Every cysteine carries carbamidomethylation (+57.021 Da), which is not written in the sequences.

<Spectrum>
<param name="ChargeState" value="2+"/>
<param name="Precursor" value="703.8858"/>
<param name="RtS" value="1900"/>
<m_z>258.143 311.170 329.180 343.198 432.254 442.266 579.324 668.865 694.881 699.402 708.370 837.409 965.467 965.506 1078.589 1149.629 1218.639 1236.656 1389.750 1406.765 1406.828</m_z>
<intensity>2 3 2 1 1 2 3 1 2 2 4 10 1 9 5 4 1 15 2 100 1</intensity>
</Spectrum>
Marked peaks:
432.254: y_4
579.324: y_5 +F
708.370: y_6 +E
837.409: y_7 +E
965.506: y_8 +K
1078.589: y_9 +L
1149.629: y_10 +A
1236.656: y_11 +S
258.143: b_3 +AVS
329.180: b_4 +A
442.266: b_5 +L
699.402: b_7 +KE
1218.639: y_11-H2O
311.170: b_4-H2O
694.881: parent-H2O 2+
1406.765: parent
Top hit: AVSALKEEFGSLR
Confidence: 99%
Not ruled out: none in contention
Elemental formula: C62H103N17O20 | Monoisotopic mass: 1405.7565 Da | Share of listed intensity explained: 96% | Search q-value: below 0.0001 | Protein match: Ribosome-recycling factor (frr, B8GWS0) | Organism: Caulobacter vibrioides | Precursor neutral mass: 1405.757 Da | Stretches of unproven order: A1-V2, G10-R13

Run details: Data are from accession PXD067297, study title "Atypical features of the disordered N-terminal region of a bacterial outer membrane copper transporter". Material from Caulobacter vibrioides NA1000 was analysed. Recorded for this sample: strain: NA1000; medium: PYE. The digesting enzyme was trypsin. Tandem mass spectra were obtained on timsTOF Pro.